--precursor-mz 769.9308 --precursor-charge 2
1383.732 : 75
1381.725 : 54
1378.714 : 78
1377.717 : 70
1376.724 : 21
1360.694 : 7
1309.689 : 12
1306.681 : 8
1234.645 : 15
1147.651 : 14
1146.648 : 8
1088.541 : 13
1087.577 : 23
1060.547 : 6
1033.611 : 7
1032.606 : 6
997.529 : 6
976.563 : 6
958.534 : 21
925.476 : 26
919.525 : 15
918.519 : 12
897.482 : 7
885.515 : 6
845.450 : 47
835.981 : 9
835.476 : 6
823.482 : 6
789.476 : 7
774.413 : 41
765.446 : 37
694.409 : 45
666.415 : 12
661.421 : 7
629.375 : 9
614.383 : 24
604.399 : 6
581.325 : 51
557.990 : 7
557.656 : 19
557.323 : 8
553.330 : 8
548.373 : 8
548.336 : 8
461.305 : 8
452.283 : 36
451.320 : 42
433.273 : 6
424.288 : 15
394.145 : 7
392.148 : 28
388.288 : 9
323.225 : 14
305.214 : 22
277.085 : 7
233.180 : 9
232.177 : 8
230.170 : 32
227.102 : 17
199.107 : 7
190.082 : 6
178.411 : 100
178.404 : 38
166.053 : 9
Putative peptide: [+304.2071]-FEIAC[+57.0215]YK[+304.2071]
ID confidence: high, 99%
PTMs: a TMTpro tag on the N-terminus, carbamidomethylation on C5 and a TMTpro tag on K7
Monoisotopic mass: 1537.8460 Da
Mass error: +0.7 ppm
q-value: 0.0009
From protein: Ribosome maturation protein SBDS (SBDS, Q9Y3A5)
Species: Homo sapiens
Stretches of unproven order: none
Labelled peaks: 581.325 b2; 845.450 y4; 694.409 b3; 451.320 y1; 774.413 y3; 765.446 b4; 452.283 b1; 925.476 b5; 614.383 y2; 1087.577 y6; 305.214 intact tag; 958.534 y5; 424.288 a1; 1088.541 b6; 666.415 a3; 553.330 a2; 897.482 a5; 1060.547 a6

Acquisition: Sample species: Homo sapiens. The sample: strain: HCT116; material: cell lysate; extract: soluble fraction after 48-58 °C heat gradient; multiplexed treatments: water control, O-acetyl-ADP-ribose, ADP-ribose, nicotinamide, NAD, AMP (1 mM each). Proteins were cut into peptides with trypsin. Spectra from Orbitrap Fusion Lumos, fragmentation method HCD.